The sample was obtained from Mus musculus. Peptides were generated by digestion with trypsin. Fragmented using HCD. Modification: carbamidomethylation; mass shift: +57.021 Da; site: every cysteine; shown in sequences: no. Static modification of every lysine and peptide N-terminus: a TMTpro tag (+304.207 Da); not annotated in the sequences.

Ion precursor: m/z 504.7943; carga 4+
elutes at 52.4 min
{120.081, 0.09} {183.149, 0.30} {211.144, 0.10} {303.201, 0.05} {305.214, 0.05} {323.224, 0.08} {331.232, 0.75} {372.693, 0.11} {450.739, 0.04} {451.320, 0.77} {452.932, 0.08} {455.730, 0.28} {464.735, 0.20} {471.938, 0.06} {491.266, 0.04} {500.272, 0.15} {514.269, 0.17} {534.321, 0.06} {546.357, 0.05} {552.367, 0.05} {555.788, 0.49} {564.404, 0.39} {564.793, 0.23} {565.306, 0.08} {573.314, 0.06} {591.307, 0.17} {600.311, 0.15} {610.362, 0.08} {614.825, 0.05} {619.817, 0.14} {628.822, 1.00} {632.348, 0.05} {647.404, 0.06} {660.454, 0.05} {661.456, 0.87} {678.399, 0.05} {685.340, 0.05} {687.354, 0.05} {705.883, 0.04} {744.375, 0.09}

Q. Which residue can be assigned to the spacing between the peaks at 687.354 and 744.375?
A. It works out to 57.021, which fits glycine (G) (residue mass 57.021).

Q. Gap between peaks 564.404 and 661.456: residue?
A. The gap amounts to 97.052; the matching residue is proline (P) at residue mass 97.053.

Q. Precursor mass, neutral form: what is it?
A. The value is 2015.148 Da, the product of (m/z − 1.00728) and 4.

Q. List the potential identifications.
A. MHGGGPSVTAGVPLK
Conf.: near certain

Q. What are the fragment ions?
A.
- y1, 451.320
- y2, 564.404
- y3, 661.456
- y3^2, 331.232
- b2, 573.314
- b4, 687.354
- b5, 744.375
- b5^2, 372.693
- b7^2, 464.735
- b8^2, 514.269
- b9^2, 564.793
- b10^2, 600.311
- b11^2, 628.822
- b7-18^2, 455.730
- b9-18^2, 555.788
- b10-18^2, 591.307
- b11-18^2, 619.817
- internal PL-28, 183.149
- internal PL, 211.144
- cleaved tag, 305.214